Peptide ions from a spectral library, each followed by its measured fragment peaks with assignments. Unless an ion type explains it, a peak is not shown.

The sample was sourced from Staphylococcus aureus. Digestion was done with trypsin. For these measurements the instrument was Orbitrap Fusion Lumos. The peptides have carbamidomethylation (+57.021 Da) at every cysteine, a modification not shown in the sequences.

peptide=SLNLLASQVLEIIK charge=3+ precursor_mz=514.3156
[130.086, 4.8] y1-NH3|[147.113, 14.9] y1|[159.077, 2.1] internal AS|[173.128, 74.6] a2
[183.112, 4.2] b2-H2O|[198.087, 3.0] internal SQ-H2O|[199.181, 5.8] internal LL-CO|[200.139, 28.0] internal LN-CO
[201.123, 18.4] b2|[213.160, 4.9] internal VL|[215.141, 2.5] internal LE-CO|[216.098, 10.3] internal SQ
[227.175, 5.5] internal LL|[228.135, 21.1] internal LN|[242.187, 2.3] y2-H2O|[243.134, 19.3] internal LE
[260.198, 17.7] y2|[287.136, 2.7] internal ASQ|[287.173, 2.6] a3|[297.158, 3.2] b3-H2O
[308.205, 2.7] y5^2|[315.168, 37.1] b3|[324.192, 4.2] internal VLE-H2O|[341.220, 18.2] internal LNL
[342.205, 16.4] internal VLE|[356.220, 17.0] internal LEI|[373.283, 18.0] y3|[386.207, 3.6] internal ASQV
[400.256, 7.3] a4|[410.242, 8.9] b4-H2O|[411.229, 3.5] b4-NH3|[412.258, 4.8] internal NLLA
[412.768, 8.2] y7-H2O^2|[428.253, 36.2] b4|[455.291, 8.1] internal VLEI|[456.776, 4.6] y8-NH3^2
[484.316, 4.1] y4-H2O|[502.327, 31.7] y4|[523.327, 8.1] b5-H2O|[524.320, 4.3] b5-NH3
[541.339, 14.6] b5|[594.373, 3.9] b6-H2O|[595.352, 6.0] b6-NH3|[612.377, 10.1] b6
[615.413, 100.0] y5|[681.393, 3.8] b7-H2O|[682.375, 5.3] b7-NH3|[714.483, 88.5] y6
[825.519, 30.5] y7-NH3|[842.543, 15.1] y7|[912.554, 5.8] y8-NH3|[929.580, 31.8] y8
[982.591, 5.2] y9-H2O|[1000.612, 35.0] y9|[1113.705, 23.1] y10
Chance of being right: 99%

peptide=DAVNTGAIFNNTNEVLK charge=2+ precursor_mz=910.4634
[120.080, 1.4] immonium F|[129.102, 2.2] y1-H2O|[130.086, 2.2] y1-NH3|[147.112, 6.3] y1
[159.076, 6.6] a2|[187.071, 17.8] b2|[198.087, 2.8] internal NT-H2O|[214.117, 7.8] internal VN
[216.097, 15.1] internal NT|[230.113, 4.2] internal TGA|[242.186, 2.4] y2-H2O|[244.092, 4.1] internal NE
[258.144, 2.7] a3|[260.196, 8.5] y2|[273.119, 5.5] internal NTG|[286.139, 10.9] b3
[315.165, 4.5] internal VNT|[327.129, 5.5] internal TNE-H2O|[343.160, 5.7] internal NEV|[345.142, 2.7] internal TNE
[359.265, 4.6] y3|[400.180, 4.8] b4|[488.308, 4.4] y4|[501.230, 3.8] b5
[540.243, 3.1] b6-H2O|[541.228, 5.0] b6-NH3|[558.249, 3.7] b6|[602.347, 8.7] y5
[611.280, 6.9] b7-H2O|[612.266, 13.0] b7-NH3|[629.295, 5.3] b7|[703.399, 12.8] y6
[725.344, 3.5] b8-NH3|[817.438, 19.2] y7|[914.454, 6.4] y8-NH3|[931.487, 27.9] y8
[1061.529, 7.0] y9-NH3|[1078.551, 100.0] y9|[1174.594, 4.4] y10-NH3|[1191.638, 47.5] y10
[1245.643, 4.9] y11-NH3|[1262.677, 14.1] y11|[1302.671, 7.6] y12-NH3|[1319.694, 58.9] y12
[1420.743, 27.4] y13|[1517.765, 6.9] y14-NH3|[1534.782, 17.4] y14
Chance of being right: 99%

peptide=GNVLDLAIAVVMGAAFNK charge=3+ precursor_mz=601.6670
[120.081, 8.9] immonium F|[129.103, 11.3] y1-H2O|[155.046, 6.0] b2-NH3|[172.072, 42.7] b2
[185.129, 7.1] internal LA|[229.119, 9.4] internal LD|[243.146, 12.5] a3|[261.157, 19.1] y2
[271.142, 19.9] b3|[300.156, 10.5] internal DLA|[408.224, 21.0] y3|[479.264, 20.0] y4
[607.324, 100.0] y6|[683.376, 20.5] b7|[738.364, 97.3] y7|[837.437, 61.7] y8
[867.498, 15.9] b9|[936.504, 27.5] y9|[1007.535, 27.1] y10
Chance of being right: 99%